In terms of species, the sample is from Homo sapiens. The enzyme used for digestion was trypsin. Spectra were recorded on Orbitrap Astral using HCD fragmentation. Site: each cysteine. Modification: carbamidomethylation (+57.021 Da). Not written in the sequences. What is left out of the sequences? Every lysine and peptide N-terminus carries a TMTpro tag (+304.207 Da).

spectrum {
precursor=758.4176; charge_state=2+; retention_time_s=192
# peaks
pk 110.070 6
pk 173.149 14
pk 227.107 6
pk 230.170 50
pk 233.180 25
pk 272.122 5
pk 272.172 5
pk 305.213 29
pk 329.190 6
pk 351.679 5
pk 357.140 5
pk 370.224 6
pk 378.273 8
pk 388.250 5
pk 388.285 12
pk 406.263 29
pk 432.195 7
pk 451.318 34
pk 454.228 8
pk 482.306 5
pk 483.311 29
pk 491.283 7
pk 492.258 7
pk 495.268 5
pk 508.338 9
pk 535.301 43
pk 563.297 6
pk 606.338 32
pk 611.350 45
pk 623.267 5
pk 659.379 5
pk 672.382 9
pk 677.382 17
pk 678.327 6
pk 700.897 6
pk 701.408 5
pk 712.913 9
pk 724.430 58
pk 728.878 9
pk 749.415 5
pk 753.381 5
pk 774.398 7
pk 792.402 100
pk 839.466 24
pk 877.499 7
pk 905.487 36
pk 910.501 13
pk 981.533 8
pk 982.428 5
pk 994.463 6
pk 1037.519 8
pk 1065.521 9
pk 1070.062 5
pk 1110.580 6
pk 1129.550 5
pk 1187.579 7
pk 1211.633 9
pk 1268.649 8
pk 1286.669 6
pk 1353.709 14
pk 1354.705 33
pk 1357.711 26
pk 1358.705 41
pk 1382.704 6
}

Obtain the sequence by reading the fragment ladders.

For the precursor at m/z 758.4176 in charge state 2+, the neutral mass is 1514.821 Da.

y series, read from the C-terminus, starting from water plus a proton (19.018):
y1 451.318: +432.300 = K(+304.21)
y2 611.350: +160.032 = C(+57.02)
y3 724.430: +113.080 = L/I
y4 839.466: +115.036 = D
y5 910.501: +71.035 = A
y6 981.533: +71.032 = A
y7 1110.580: +129.047 = E
Final y -> MH+: 405.25 = T with the terminal +304.21

In the b series, reading runs from the N-terminus and begins at a proton (1.007):
b1 406.263: +405.256 = T with the terminal +304.21
b2 535.301: +129.038 = E
b3 606.338: +71.037 = A
b4 677.382: +71.044 = A
b5 792.402: +115.020 = D
b6 905.487: +113.085 = L/I
b7 1065.521: +160.034 = C(+57.02)
Remainder from the last b ion to MH+ minus water: 432.30 = K(+304.21)

The sequence assigned to this spectrum is TEAADLCK, and its computed mass is 1514.826 Da. Note that the steps do not separate L from I.

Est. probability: 0.99
Assignments: y1 = 451.318, y2 = 611.350, y3 = 724.430, y4 = 839.466, y5 = 910.501, y6 = 981.533, y7 = 1110.580, b1 = 406.263, b2 = 535.301, b3 = 606.338, b4 = 677.382, b5 = 792.402, b6 = 905.487, b7 = 1065.521, b4-18 = 659.379, b5-18 = 774.398, a1 = 378.273, a6 = 877.499, a7 = 1037.519, p-18^2+ = 749.415, internal EAA = 272.122, whole tag = 305.213